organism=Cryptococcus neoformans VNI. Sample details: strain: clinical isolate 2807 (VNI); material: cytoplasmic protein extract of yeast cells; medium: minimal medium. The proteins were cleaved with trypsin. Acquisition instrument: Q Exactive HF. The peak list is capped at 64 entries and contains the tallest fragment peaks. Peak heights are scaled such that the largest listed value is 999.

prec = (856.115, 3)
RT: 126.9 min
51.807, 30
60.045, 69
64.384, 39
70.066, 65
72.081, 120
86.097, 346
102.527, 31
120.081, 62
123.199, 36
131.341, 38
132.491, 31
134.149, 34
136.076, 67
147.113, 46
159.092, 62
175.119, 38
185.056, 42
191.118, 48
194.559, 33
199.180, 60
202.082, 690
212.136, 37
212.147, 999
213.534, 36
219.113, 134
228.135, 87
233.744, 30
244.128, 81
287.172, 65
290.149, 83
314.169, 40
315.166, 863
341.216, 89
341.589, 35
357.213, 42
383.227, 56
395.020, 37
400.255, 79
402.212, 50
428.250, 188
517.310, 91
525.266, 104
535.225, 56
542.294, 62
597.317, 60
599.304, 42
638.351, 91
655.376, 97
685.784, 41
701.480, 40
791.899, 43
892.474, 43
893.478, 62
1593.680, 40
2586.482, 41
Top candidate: SNLINIIDTPGHANFVDEVASIAR
P(correct): 0.90
Modifications: none; Elemental formula: C112H180N32O37; Calculated mass: 2565.3187 Da; Share of listed intensity explained: 54%; Bonds covered: 8 of 23; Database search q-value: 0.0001; Organism: Cryptococcus neoformans; Observed mass: 2565.323 Da; Residues the ladder does not order: S1-N2, I7-T9, P10-V19, A20-A23
Peak labels: 60.045 [a1] | 70.066 [immonium P] | 72.081 [immonium V] | 86.097 [immonium L/I] | 120.081 [immonium F] | 175.119 [y1] | 185.056 [b2-NH3] | 202.082 [b2] | 228.135 [int NL] | 287.172 [a3] | 315.166 [b3] | 341.216 [int NLI] | 400.255 [a4] | 428.250 [b4] | 517.310 [y5] | 525.266 [b5-NH3] | 542.294 [b5] | 655.376 [b6] | 791.899 [y15^2+]